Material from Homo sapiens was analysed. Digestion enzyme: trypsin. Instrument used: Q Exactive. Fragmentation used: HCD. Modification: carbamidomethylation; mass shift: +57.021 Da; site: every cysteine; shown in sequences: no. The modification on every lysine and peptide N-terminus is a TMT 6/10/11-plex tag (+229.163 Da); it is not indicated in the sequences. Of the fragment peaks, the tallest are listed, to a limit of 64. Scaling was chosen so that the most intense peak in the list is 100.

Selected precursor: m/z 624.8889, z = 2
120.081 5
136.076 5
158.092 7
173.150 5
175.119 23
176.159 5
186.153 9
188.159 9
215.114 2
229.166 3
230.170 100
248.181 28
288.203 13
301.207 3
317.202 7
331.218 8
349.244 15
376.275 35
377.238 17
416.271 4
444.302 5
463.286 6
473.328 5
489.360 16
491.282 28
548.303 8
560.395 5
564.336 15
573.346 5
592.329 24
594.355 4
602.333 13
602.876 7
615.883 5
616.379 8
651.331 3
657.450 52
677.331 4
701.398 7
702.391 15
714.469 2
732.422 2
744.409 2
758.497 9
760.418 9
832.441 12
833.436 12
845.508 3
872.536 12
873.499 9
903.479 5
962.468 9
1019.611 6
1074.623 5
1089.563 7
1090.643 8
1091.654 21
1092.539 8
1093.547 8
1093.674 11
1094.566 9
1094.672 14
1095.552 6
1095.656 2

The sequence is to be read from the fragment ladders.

Precursor m/z = 624.8889, charge = 2+, neutral mass = 1247.763 Da.

Stepping through the y ions from the C-terminus, beginning from water plus a proton (19.018):
y1 376.275: +357.257 = K(+229.16)
y2 489.360: +113.085 = L/I
y3 560.395: +71.035 = A
y4 657.450: +97.055 = P
y5 758.497: +101.047 = T
y6 872.536: +114.039 = N
Step from the final y ion to the whole peptide (MH+): 376.23 = F with the terminal +229.16

The b series is read from the N-terminus and starts from a proton (1.007):
b1 377.238: +376.231 = F with the terminal +229.16
b2 491.282: +114.044 = N
b3 592.329: +101.047 = T
b5 760.418: +168.089 = a gap that may be A + P (this step gives no order)
b6 873.499: +113.081 = L/I
Delta (MH+ - H2O - last b): 357.26 = K(+229.16)

The peptide assignment is FNTPALK, for which the calculated mass is 1247.764 Da. The masses do not tell L from I, so that choice is not read from the ladders.

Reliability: confident, 99%
Marked peaks: y1 376.275, y2 489.360, y3 560.395, y4 657.450, y5 758.497, y6 872.536, b1 377.238, b2 491.282, b3 592.329, b5 760.418, b6 873.499, a1 349.244, a2 463.286, a3 564.336, a5 732.422, a6 845.508, parent-H2O 2+ 615.883, parent-NH3 2+ 616.379, Imm-F 120.081, tag ion 230.170